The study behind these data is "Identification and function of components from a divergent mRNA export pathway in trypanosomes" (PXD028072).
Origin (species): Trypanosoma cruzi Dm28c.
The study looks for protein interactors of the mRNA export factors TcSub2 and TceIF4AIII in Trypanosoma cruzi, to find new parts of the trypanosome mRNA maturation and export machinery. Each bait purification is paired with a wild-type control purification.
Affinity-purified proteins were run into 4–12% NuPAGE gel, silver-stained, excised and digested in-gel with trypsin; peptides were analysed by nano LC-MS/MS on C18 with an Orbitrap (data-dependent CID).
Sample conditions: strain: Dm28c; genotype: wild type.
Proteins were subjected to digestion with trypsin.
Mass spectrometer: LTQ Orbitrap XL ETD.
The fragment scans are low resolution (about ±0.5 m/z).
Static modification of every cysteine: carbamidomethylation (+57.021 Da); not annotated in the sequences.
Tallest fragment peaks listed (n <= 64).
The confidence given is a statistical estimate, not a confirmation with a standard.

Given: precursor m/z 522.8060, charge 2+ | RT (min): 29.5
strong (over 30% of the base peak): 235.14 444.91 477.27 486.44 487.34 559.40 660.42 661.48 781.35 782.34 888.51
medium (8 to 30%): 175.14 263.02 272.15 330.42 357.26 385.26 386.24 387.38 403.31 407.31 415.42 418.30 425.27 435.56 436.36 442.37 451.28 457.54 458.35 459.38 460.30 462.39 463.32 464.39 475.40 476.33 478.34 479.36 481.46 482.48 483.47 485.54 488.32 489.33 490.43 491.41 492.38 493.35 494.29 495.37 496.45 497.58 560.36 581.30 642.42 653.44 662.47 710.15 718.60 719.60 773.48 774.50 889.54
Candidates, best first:
  GVDLTGVQKK - 99%
Modified residues: none
Chemical formula: C45H81N13O15
Precursor error: -0.1 ppm
Matched intensity: 36%
Annotated peaks:
- y6, 660.42
- y5, 559.40
- y8^2, 444.91
- y8, 888.51
- y6 iso1, 661.48
- b3, 272.15
- y7^2, 387.38
- y9^2, 494.29
- y7, 773.48
- y8 iso1, 889.54
- y5 iso1, 560.36
- y3-NH3, 386.24
- b7 or y6-H2O, 642.42
- a4, 357.26
- y7 iso1, 774.50
- y3, 403.31
- b4, 385.26